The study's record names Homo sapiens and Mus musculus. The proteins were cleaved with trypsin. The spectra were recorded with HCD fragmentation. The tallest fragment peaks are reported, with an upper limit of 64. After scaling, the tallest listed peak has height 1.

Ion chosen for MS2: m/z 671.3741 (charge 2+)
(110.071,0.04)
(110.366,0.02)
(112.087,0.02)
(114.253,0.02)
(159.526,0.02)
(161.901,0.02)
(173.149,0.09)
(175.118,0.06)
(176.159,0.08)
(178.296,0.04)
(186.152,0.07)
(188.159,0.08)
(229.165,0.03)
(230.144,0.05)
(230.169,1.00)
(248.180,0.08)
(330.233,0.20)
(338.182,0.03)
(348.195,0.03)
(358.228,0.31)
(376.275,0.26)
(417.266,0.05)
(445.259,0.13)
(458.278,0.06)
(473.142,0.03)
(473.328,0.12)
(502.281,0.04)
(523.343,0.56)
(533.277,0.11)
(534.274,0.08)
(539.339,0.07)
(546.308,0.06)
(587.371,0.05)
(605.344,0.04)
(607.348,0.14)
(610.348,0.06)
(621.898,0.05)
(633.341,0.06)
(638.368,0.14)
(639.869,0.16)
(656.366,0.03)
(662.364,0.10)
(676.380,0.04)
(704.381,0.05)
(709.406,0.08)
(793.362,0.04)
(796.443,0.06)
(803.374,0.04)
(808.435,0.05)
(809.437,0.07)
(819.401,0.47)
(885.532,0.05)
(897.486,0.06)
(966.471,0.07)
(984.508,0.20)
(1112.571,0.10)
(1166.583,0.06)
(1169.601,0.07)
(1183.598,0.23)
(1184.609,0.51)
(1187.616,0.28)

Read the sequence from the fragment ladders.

Converting the precursor at m/z 671.3741 (2+) to neutral mass gives 1340.734 Da.

With water plus a proton (19.018) as the starting point, the y ladder from the C-terminus reads:
y1 376.275: +357.257 = K(+229.16)
y2 523.343: +147.068 = F
y3 638.368: +115.025 = D
y4 709.406: +71.038 = A
y5 796.443: +87.037 = S
y6 897.486: +101.043 = T
y7 984.508: +87.022 = S
From the final y ion to the full peptide (MH+): 357.23 = Q with the terminal +229.16

b ladder from the N-terminus, baseline proton = 1.007:
b1 358.228: +357.221 = Q with the terminal +229.16
b2 445.259: +87.031 = S
b3 546.308: +101.049 = T
b4 633.341: +87.033 = S
b5 704.381: +71.040 = A
b6 819.401: +115.020 = D
b7 966.471: +147.070 = F
Spacing between the final b ion and MH+ minus water: 357.26 = K(+229.16)

The matched peptide is [TMT6plex]-QSTSADFK[TMT6plex], calculated mass 1340.734 Da.

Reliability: very high
Fragment annotation:
230.169,cleaved tag
523.343,y2
819.401,b6
358.228,b1
376.275,y1
984.508,y7
330.233,a1
638.368,y3
445.259,b2
662.364,precursor-H2O++
709.406,y4
966.471,b7
897.486,y6
796.443,y5
546.308,b3
633.341,b4
417.266,a2
704.381,b5
676.380,a5
605.344,a4